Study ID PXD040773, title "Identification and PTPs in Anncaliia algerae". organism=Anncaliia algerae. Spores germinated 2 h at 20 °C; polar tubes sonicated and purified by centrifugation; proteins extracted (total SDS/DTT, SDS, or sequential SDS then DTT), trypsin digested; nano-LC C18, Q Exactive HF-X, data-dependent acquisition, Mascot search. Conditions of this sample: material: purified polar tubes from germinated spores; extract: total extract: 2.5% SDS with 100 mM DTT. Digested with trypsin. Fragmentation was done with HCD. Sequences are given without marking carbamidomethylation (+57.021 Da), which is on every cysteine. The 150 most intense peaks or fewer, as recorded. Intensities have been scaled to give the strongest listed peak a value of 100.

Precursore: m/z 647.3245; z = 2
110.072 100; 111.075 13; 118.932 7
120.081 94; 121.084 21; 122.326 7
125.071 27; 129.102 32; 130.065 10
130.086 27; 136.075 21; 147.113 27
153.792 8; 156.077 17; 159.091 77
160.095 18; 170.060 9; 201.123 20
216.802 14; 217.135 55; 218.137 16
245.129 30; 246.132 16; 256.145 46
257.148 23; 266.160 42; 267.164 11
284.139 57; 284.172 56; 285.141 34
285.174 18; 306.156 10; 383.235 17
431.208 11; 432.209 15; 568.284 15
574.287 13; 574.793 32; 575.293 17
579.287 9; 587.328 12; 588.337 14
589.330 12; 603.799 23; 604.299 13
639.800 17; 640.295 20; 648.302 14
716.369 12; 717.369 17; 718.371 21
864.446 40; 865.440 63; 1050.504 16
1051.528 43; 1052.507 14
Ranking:
  FPWFEGFVHK: firm, 99%
Modifications: none | Formula: C67H84N14O13 | Calculated monoisotopic mass: 1292.6342 Da | Mass error: +0.2 ppm | Cleavages seen: 7 of 9
Identified fragments: imm H = 110.07 | imm F = 120.08 | imm W = 159.09 | internal PW = 284.14 | y2 = 284.17 | a2 = 217.14 | internal PW-CO = 256.15 | y2-H2O = 266.16 | y1-H2O = 129.10 | b2 = 245.13 | y1 = 147.11 | y1-NH3 = 130.09 | imm F 13C = 121.08 | imm W 13C = 160.10 | y2 13C = 285.17 | y3 = 383.24 | a2 13C = 218.14 | imm H 13C = 111.08 | y5 = 587.33 | y6 = 716.37 | y2-H2O 13C = 267.16 | b3 = 431.21